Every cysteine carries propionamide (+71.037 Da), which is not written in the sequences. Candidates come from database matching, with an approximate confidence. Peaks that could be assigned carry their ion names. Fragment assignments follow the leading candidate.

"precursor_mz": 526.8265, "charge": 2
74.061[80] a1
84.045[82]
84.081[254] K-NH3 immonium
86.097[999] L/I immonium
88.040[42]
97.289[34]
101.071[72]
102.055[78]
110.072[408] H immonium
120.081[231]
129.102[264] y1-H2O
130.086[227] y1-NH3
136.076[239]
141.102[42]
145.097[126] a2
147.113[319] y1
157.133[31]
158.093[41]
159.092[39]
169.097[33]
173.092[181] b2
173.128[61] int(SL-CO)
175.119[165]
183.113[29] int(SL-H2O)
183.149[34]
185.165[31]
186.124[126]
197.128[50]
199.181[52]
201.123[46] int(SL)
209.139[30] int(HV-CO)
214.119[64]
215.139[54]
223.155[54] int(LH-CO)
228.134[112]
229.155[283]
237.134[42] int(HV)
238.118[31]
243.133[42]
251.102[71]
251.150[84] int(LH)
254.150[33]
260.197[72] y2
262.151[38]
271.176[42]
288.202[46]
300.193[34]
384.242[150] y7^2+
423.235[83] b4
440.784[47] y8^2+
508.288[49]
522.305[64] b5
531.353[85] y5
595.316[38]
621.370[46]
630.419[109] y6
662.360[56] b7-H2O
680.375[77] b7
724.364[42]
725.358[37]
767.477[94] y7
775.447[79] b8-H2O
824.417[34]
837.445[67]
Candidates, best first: {"TALHVASLIK": "secure, 99%"}
PTMs: none | Precursor error: -0.5 ppm | Cleavages seen: 7 of 9 | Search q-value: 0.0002 | Protein: Aldehyde dehydrogenase 1A1 (ALDH1A1, P00352) | Protein positions: 201-210 | Order taken from the database: T1-A2, A6-S7

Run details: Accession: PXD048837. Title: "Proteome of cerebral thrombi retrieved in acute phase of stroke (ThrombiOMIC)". Sample source (organism): Homo sapiens. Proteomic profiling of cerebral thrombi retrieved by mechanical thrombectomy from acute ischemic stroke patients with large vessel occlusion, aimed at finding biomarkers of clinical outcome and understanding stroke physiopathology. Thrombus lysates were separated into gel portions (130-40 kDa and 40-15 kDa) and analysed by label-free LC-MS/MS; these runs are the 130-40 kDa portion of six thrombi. Sample details: material: cerebral thrombus; clinical group: acute ischemic stroke with large vessel occlusion; treatment: mechanical thrombectomy; extract: gel portion 130-40 kDa, in-gel tryptic digest. Proteolysis was carried out with trypsin. Setup: Q Exactive, HCD.